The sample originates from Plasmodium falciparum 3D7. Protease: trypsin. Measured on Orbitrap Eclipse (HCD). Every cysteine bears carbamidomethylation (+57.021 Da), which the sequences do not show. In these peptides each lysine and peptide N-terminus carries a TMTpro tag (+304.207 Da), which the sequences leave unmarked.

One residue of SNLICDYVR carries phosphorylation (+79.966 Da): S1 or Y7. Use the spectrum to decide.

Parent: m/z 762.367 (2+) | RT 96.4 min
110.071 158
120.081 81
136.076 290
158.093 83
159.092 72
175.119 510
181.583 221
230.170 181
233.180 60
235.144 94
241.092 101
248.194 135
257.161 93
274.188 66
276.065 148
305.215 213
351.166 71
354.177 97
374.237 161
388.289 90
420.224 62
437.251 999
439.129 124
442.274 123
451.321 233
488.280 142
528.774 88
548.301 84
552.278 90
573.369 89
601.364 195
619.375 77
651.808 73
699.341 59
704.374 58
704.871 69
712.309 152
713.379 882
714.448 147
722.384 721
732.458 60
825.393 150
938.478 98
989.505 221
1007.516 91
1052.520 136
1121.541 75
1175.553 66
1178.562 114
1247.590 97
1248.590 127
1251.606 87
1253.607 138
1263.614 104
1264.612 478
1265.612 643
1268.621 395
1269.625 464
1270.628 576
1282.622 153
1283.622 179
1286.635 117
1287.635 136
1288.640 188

Putting the modification on S1 matches y3 at 437.251, y5 at 712.309 and y6 at 825.393; putting it on Y7 does not. site: S1 | peptide: S[+79.9663]NLICDYVR.

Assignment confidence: very high
Fragment matches:
* 175.119 = y1
* 274.188 = y2
* 437.251 = y3
* 552.278 = y4
* 712.309 = y5
* 825.393 = y6
* 938.478 = y7
* 1052.520 = y8
* 699.341 = b3
* 158.093 = y1-NH3
* 257.161 = y2-NH3
* 420.224 = y3-NH3
* 488.280 = b2-H3PO4
* 601.364 = b3-H3PO4
* 714.448 = b4-H3PO4
* 989.505 = b6-H3PO4
* 713.379 = prec-H3PO4++
* 439.129 = internal-CDY
* 136.076 = Imm-Y
* 305.215 = cleaved tag